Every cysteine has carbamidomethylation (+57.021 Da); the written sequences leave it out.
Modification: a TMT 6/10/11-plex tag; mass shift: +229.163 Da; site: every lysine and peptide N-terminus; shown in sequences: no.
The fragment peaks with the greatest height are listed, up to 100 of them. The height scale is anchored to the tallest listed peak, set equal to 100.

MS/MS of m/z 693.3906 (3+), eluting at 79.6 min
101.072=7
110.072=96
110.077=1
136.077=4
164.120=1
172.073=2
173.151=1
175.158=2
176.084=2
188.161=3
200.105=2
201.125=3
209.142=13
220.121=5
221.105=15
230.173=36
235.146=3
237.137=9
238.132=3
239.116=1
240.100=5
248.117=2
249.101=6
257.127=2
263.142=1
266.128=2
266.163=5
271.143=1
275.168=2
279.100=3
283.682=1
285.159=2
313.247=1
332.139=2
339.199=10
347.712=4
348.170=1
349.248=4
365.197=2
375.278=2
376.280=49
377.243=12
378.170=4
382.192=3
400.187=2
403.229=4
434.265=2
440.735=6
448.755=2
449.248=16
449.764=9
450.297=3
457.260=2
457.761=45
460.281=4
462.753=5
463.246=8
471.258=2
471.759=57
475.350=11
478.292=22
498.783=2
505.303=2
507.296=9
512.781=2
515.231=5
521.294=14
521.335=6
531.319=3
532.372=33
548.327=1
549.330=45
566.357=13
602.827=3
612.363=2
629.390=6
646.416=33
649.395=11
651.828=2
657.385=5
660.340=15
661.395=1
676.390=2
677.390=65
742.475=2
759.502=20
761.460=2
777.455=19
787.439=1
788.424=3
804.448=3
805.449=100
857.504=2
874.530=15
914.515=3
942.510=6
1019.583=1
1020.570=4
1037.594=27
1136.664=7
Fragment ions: b5 (805.449); immonium H (110.072); b4 (677.390); b6^2 (471.759); y1 (376.280); b3 (549.330); whole tag (230.173); y4 (646.416); y3 (532.372); y7 (1037.594); b2 (478.292); y5 (759.502); a5 (777.455); b9^2 (660.340); y6 (874.530); b7^2 (521.294); int. HV-CO (209.142); b1 (377.243); y2 (475.350); a4 (649.395); int. HV (237.137); b6-NH3^2 (463.246); immonium Q (101.072); y8 (1136.664); y4-NH3 (629.390); b6 (942.510); a3 (521.335); int. HVYD (515.231); b6-H2O^2 (462.753); int. VYD (378.170); a1 (349.248); immonium Y (136.077); y7-NH3 (1020.570); b2-H2O (460.281); int. YD (279.100); int. VY-CO (235.146); b5-NH3 (788.424); b8^2 (602.827); int. QH-CO (238.132); b3-H2O (531.319); a6 (914.515); a2 (450.297); int. QQ (257.127); int. QH (266.128); int. AQ (200.105); y6-NH3 (857.504); b9-NH3^2 (651.828); y5-NH3 (742.475); int. NG (172.073); b7-NH3^2 (512.781); int. DING (400.187); int. QHV (365.197); int. ING (285.159); y7-H2O (1019.583); b5-H2O (787.439); int. VY (263.142); int. NGV (271.143)
Top candidate: FTAQQHVYDINGVK
Match probability: 0.99
Precursor error: +6.6 ppm | Protein: [methyl-Co(III) glycine betaine-specific corrinoid protein]--tetrahydrofolate methyltransferase (mtgA, Q24SP6) | Position in protein: 4-17 | Residues the ladder does not order: none

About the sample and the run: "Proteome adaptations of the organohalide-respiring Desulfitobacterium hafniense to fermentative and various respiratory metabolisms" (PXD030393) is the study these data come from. Sample origin: Desulfitobacterium hafniense DCB-2. Conditions of this sample: strain: DCB-2; material: cells; extract: OFF-Gel peptide fraction; fraction: 09. Peptides were produced with trypsin as the protease. Spectra were recorded on Orbitrap Fusion Lumos using HCD fragmentation.